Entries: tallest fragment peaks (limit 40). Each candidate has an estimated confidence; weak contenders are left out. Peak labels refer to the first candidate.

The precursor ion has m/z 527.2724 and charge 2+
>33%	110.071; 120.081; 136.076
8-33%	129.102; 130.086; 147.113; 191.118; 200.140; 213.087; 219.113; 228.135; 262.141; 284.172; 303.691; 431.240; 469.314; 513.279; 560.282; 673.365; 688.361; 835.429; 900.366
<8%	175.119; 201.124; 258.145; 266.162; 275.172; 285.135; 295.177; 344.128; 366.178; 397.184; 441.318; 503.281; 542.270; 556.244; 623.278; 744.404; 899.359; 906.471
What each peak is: {"147.113": "y1+", "275.172": "y2+", "503.281": "y4+", "688.361": "y6+", "835.429": "y7+", "906.471": "y8+", "219.113": "b2+", "366.178": "b3+", "129.102": "y1-H2O+", "130.086": "y1-NH3+", "258.145": "y2-NH3+", "191.118": "a2+", "200.140": "int. VQ-CO", "228.135": "int. VQ", "120.081": "immonium F"}
Candidate: FAFGQEVQK - 0.99
Molecular formula: C49H72N12O14
Mass error: +1.1 ppm
Share of listed intensity explained: 48%
Observed mass: 1052.530 Da

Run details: Proteins were cut into peptides with trypsin. The fragmentation method was HCD, and the measurements were made on Orbitrap Exploris 480.